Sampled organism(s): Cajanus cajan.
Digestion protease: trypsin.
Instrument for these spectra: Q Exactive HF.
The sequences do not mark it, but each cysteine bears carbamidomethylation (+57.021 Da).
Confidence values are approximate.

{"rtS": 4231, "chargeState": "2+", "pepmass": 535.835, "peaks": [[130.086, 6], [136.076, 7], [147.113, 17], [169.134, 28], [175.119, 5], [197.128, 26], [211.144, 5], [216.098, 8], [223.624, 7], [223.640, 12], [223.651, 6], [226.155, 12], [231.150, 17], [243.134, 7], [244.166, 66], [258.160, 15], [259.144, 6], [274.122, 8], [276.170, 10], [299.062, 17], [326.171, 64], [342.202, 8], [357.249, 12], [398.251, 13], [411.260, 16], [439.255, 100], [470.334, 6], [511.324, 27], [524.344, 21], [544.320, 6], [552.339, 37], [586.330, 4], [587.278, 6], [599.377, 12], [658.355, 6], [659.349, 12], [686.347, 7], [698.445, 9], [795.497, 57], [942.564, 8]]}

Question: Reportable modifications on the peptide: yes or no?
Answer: No, nothing to report.

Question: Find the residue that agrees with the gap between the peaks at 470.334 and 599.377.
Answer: Taking the difference yields 129.043, in agreement with glutamate (E), residue mass 129.043.

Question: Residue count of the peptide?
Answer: 9 residues long.

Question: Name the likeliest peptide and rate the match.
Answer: {"KFPVELLPK": "99%"}

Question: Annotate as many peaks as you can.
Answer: y1 (147.113); y2 (244.166); y3 (357.249); y4 (470.334); y5 (599.377); y6 (698.445); y7 (795.497); y7²⁺ (398.251); y8 (942.564); b2 (276.170); y1-NH3 (130.086); y2-H2O (226.155); b2-H2O (258.160); b2-NH3 (259.144); internal-PVE (326.171); internal-VEL (342.202); internal-PVEL (439.255); internal-PVELL (552.339)

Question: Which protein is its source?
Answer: Adenosine kinase (KK1_010124, A0A151TV12), residues 277 to 285; number of other genes with the same peptide: 1.

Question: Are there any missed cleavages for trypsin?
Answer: Cleavage was missed after K1, for a total of 1.

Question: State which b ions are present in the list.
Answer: b2.

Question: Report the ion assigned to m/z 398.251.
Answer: Ion: y7²⁺. m/z: 398.251. Corresponds to the last 7 residues (PVELLPK), charge 2+.